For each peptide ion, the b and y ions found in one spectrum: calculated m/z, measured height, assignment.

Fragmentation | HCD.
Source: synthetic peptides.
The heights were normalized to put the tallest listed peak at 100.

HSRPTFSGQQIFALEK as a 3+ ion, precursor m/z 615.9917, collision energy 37
147.113	31	y1
225.098	7	b2
276.155	26	y2
290.154	5	b5(2+)
363.688	6	b6(2+)
381.199	10	b3
389.239	19	y3
407.204	10	b7(2+)
435.714	10	b8(2+)
460.277	22	y4
499.744	31	b9(2+)
563.773	100	b10(2+)
579.300	5	b5
607.345	26	y5
620.315	30	b11(2+)
693.849	11	b12(2+)
726.368	8	b6
729.368	7	b13(2+)
813.400	4	b7
848.488	6	y7
854.954	4	y15(2+)
870.422	19	b8
998.480	21	b9
1126.539	10	b10
1239.623	2	b11

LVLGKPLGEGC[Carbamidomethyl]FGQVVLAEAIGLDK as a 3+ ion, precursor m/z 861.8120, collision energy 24
147.113	2	y1
213.160	38	b2
262.140	10	y2
326.244	10	b3
375.224	5	y3
383.265	4	b4
432.245	31	y4
465.269	3	y9(2+)
511.360	14	b5
514.803	3	y10(2+)
545.329	13	y5
562.810	4	b11(2+)
564.337	2	y11(2+)
608.413	2	b6
616.366	18	y6
628.366	2	y12(2+)
636.344	4	b12(2+)
656.877	1	y13(2+)
664.855	5	b13(2+)
721.497	8	b7
728.884	53	b14(2+)
730.411	3	y14(2+)
745.409	34	y7
778.419	69	b15(2+)
810.427	1	y15(2+)
816.446	72	y8
827.953	28	b16(2+)
838.937	1	y16(2+)
884.495	9	b17(2+)
903.459	1	y17(2+)
907.561	8	b9
920.013	4	b18(2+)
929.530	82	y9
931.969	2	y18(2+)
964.583	3	b10
984.535	4	b19(2+)
1020.053	5	b20(2+)
1028.599	100	y10
1037.038	11	y20(2+)
1076.595	1	b21(2+)
1101.085	1	y21(2+)
1105.106	1	b22(2+)
1124.613	11	b11
1127.667	34	y11
1129.596	9	y22(2+)
1161.648	1	b23(2+)
1186.138	26	y23(2+)
1235.672	1	y24(2+)
1255.726	6	y12
1271.682	7	b12
1312.747	12	y13
1328.703	7	b13
1456.762	6	b14
1459.816	2	y14
1555.830	4	b15
1654.899	1	b16

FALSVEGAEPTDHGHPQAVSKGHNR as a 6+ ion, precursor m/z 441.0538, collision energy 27
175.119	2	y1
213.614	3	y3(2+)
219.113	20	b2
242.125	5	y4(2+)
289.162	2	y2
332.197	9	b3
349.688	3	y6(2+)
365.200	42	y10(3+)
399.222	2	y7(2+)
419.229	18	b4
426.221	6	y3
429.894	3	y12(3+)
434.741	7	y8(2+)
475.580	11	y13(3+)
483.242	15	y4
498.770	4	y9(2+)
513.922	13	y14(3+)
518.297	4	b5
547.297	36	y10(2+)
547.605	17	y15(3+)
579.956	100	y16(3+)
611.337	6	y5
615.826	3	y11(2+)
622.970	3	y17(3+)
644.337	7	y12(2+)
665.656	2	y19(3+)
698.369	12	y6
712.866	5	y13(2+)
770.380	4	y14(2+)
775.398	2	b8
797.438	5	y7
820.904	4	y15(2+)
868.475	5	y8
1093.586	2	y10

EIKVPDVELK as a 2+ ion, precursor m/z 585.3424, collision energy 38
147.113	25	y1
243.134	5	b2
260.197	29	y2
350.697	4	y6(2+)
371.229	18	b3
389.239	12	y3
470.297	18	b4
488.308	26	y4
603.335	7	y5
682.377	7	b6
700.388	100	y6
781.445	4	b7
799.456	23	y7
910.488	1	b8
927.551	11	y8

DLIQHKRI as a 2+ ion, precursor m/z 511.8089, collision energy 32
132.102	1	y1
229.118	53	b2
277.182	6	y4(2+)
288.203	18	y2
341.211	21	y5(2+)
342.202	15	b3
397.753	64	y6(2+)
416.298	24	y3
446.262	16	b7(2+)
454.295	34	y7(2+)
470.261	2	b4
553.357	70	y4
607.320	4	b5
681.415	100	y5
735.415	4	b6
794.500	41	y6

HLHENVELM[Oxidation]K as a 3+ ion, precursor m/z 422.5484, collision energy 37
147.113	27	y1
194.608	31	b3(2+)
251.150	71	b2
259.130	36	b4(2+)
294.148	38	y2
316.151	100	b5(2+)
318.175	1	y5(2+)
365.685	26	b6(2+)
388.209	38	b3
407.232	14	y3
430.206	14	b7(2+)
486.749	1	b8(2+)
508.247	1	y8(2+)
517.252	15	b4
536.275	9	y4
631.295	23	b5
635.343	3	y5
730.363	9	b6
749.386	1	y6
859.406	8	b7
972.490	1	b8

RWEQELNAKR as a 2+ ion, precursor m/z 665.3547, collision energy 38
175.119	100	y1
303.214	6	y2
343.188	5	b2
374.251	9	y3
472.230	15	b3
488.294	5	y4
587.304	3	y9(2+)
600.289	7	b4
601.378	16	y5
729.331	25	b5
842.416	14	b6
858.479	19	y7
956.458	17	b7
987.522	17	y8
1027.496	14	b8
1155.591	38	b9
1173.601	29	y9

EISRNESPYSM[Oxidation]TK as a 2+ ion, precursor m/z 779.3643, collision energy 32
147.113	39	y1
243.134	16	b2
248.160	71	y2
395.196	13	y3
482.228	27	y4
486.267	15	b4
706.312	13	b12(2+)
714.843	22	y12(2+)
729.353	64	b6
742.344	42	y6
816.385	100	b7
829.376	23	y7
1076.501	71	b9
1163.533	53	b10
1310.568	19	b11
1411.616	20	b12

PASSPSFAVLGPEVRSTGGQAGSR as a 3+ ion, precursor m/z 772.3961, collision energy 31
169.097	20	b2
175.119	28	y1
256.129	56	b3
262.151	6	y2
343.161	25	b4
538.284	18	y11(2+)
575.290	7	y6
632.311	6	y7
651.331	15	y13(2+)
679.842	73	y14(2+)
736.384	56	y15(2+)
785.918	45	y16(2+)
820.391	9	y9
821.437	35	y17(2+)
894.971	33	y18(2+)
938.487	14	y19(2+)
957.504	9	b10
987.014	100	y20(2+)
1030.530	87	y21(2+)